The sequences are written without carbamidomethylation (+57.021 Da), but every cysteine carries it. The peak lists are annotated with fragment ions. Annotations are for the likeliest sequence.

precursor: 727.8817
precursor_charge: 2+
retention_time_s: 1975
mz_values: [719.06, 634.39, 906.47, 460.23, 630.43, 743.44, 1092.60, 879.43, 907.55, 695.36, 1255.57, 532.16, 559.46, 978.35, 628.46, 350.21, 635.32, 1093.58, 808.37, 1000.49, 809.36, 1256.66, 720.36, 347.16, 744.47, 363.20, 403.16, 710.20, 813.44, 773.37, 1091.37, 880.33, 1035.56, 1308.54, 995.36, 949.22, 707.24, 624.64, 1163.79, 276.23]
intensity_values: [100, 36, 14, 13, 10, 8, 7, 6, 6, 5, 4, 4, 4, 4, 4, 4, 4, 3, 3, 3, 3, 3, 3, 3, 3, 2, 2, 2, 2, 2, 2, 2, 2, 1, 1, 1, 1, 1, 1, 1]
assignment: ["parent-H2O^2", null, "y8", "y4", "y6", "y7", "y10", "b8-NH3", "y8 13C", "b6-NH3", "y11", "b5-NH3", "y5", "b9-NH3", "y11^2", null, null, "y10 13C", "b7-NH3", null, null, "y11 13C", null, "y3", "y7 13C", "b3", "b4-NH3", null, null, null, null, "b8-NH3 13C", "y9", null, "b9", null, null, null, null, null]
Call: QAYGEYLAVLAEK, probability 0.99
Modified residues: none | Mass error: +2.4 ppm | Intensity explained: 76% | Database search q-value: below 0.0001 | Precursor neutral mass: 1453.749 Da | Residues whose order the peaks leave open: Q1-A2, A11-K13

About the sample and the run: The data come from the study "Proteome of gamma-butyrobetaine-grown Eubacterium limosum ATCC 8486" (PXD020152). Sample origin: Eubacterium limosum. Sample details: strain: ATCC 8486; genome: CP019962.1; material: cells; treatment: gamma-butyrobetaine as growth substrate; dose: 50 mM; medium: defined anaerobic low salt medium. The digest was prepared with trypsin. The peptides were measured on Orbitrap Fusion. Expect fragment mass errors of up to 0.5 m/z.